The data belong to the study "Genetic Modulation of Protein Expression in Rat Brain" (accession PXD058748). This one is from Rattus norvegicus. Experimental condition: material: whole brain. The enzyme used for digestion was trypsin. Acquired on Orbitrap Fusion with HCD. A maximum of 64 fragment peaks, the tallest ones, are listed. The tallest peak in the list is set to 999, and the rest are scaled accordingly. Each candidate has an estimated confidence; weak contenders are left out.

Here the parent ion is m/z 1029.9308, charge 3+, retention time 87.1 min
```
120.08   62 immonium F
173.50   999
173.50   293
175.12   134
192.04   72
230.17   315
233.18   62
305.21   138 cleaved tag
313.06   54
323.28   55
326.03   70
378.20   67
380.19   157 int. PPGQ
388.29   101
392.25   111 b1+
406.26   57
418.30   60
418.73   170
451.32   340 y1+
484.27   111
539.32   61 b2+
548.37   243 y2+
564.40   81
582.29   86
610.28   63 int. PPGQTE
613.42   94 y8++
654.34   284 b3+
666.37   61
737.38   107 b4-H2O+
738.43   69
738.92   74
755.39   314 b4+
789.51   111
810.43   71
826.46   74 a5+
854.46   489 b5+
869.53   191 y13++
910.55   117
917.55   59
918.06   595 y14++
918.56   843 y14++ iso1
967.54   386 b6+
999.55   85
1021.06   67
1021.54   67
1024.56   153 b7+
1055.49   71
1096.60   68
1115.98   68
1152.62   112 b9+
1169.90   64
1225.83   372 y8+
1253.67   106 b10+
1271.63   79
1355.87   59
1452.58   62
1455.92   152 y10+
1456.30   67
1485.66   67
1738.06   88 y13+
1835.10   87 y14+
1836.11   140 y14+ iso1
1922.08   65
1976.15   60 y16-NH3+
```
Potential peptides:
#1 (+304.21)-SFDTVIGAGTPPGQTEPLLVVRPK(+304.21) | confident
Mods: a TMTpro tag on the N-terminus and a TMTpro tag on K24
Formula: C128[13C]14H233N31[15N]4O40
Monoisotopic mass: 3086.7625 Da
Precursor error: +2.6 ppm
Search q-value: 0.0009
Measured neutral mass: 3086.771 Da